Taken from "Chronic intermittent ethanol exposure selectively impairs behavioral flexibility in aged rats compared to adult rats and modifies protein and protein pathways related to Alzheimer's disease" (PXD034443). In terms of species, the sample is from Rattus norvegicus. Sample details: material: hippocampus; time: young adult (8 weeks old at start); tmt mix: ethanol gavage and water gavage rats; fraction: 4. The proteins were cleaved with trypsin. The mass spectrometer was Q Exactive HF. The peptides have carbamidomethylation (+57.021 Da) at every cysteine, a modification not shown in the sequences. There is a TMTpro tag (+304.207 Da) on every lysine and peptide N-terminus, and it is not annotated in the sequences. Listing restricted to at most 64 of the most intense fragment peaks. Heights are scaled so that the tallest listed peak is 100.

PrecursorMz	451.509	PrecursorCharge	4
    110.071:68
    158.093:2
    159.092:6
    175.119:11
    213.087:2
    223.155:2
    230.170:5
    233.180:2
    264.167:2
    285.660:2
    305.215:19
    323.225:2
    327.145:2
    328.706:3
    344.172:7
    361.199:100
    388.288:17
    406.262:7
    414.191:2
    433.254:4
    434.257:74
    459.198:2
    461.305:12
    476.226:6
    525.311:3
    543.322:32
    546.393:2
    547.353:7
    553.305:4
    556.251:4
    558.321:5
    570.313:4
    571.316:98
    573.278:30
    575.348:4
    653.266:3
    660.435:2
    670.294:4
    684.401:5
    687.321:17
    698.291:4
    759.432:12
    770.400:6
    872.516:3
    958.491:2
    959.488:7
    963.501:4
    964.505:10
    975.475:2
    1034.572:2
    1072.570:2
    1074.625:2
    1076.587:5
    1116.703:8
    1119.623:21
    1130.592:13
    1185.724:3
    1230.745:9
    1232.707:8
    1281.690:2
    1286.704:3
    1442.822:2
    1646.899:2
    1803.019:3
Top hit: EHIKNPDWR
Confidence: confident
Other contenders: none close
Formula: C69[13C]14H129N19[15N]4O21 | Monoisotopic mass: 1802.0084 Da | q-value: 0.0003 | Protein: Importin subunit beta-1 (Kpnb1, P52296) | Protein positions: 372-380
Fragment matches:
- 361.199: y2
- 571.316: b2
- 434.257: b1
- 110.071: imm. H
- 543.322: a2
- 573.278: y4
- 1119.623: y6
- 305.215: whole tag
- 687.321: y5
- 759.432: int(KNPD)
- 175.119: y1
- 1230.745: b5
- 1116.703: b4
- 1232.707: y7
- 547.353: int(KN)
- 344.172: y2-NH3
- 406.262: a1
- 476.226: y3
- 159.092: imm. W
- 684.401: b3
- 553.305: b2-H2O
- 670.294: y5-NH3
- 556.251: y4-NH3
- 1803.019: parent
- 213.087: int(PD)
- 158.093: y1-NH3
- 1442.822: b7
- 546.393: int(IK)
- 459.198: y3-NH3
- 660.435: int(IKN)